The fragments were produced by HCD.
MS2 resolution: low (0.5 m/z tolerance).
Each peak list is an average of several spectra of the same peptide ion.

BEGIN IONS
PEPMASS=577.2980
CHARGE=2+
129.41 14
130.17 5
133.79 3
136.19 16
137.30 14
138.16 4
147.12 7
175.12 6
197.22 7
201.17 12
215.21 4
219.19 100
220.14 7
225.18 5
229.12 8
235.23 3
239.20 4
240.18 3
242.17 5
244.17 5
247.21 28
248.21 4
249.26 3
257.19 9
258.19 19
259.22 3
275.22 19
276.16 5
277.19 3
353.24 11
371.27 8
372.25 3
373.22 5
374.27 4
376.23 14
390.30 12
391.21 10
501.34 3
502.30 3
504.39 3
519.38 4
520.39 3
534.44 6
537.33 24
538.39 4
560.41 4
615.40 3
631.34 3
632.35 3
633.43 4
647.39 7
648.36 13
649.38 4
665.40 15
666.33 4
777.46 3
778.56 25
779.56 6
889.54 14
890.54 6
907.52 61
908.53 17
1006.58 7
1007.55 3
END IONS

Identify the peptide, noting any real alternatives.
FVEIQFDQK - 0.99

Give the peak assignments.
147.12: y(1), 275.22: y(2), 390.30: y(3), 537.33: y(4), 665.40: y(5), 778.56: y(6), 907.52: y(7), 1006.58: y(8), 247.21: b(2), 376.23: b(3), 1007.55: b(8), 257.19: y(2)-18, 258.19: y(2)-17, 373.22: y(3)-17, 519.38: y(4)-18, 647.39: y(5)-18, 648.36: y(5)-17, 889.54: y(7)-18, 229.12: b(2)-18, 219.19: a(2), 538.39: y(4) 13C, 649.38: y(5)-17 13C, 666.33: y(5) 13C, 779.56: y(6) 13C, 908.53: y(7) 13C